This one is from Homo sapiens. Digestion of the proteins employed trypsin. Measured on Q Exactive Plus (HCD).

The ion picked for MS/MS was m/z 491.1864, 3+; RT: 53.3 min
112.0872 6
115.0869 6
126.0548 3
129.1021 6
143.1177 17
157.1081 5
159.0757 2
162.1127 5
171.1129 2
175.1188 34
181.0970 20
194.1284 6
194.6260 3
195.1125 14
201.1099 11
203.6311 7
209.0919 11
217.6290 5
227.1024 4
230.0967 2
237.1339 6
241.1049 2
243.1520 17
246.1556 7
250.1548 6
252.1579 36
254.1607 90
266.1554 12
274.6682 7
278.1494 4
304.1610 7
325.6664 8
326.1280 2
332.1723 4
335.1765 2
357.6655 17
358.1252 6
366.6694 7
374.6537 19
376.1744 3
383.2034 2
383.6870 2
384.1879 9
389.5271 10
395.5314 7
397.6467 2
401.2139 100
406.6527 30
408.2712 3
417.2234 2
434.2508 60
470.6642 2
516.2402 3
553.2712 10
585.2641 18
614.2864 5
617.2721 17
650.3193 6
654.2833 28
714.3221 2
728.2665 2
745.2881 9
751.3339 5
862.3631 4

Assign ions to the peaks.
y1 +R	175.1188
y2 +E	304.1610
y3 +P	401.2139
y3²⁺	201.1099
y4 +D	516.2402
y7²⁺ +PC[Carbamidomethyl]S[Phospho]	470.6642
b2 +RP	254.1607
y1-H2O	157.1081
y3-H2O	383.2034
y3-NH3	384.1879
y5-H3PO4	585.2641
y6-H3PO4	745.2881
b2-NH3	237.1339
b4-H3PO4	434.2508
b4-H3PO4²⁺	217.6290
b5-H3PO4²⁺	266.1554
internal-PP	195.1125
internal-PE-H2O	209.0919
internal-PE	227.1024
immonium R-NH3	112.0872

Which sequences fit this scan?
#1 RPPT[Phospho]PC[Carbamidomethyl]S[Phospho]DPER - secure, 99%

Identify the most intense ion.
At m/z 401.2139 the ion is y3, which denotes the last 3 residues (PER), charge 1+.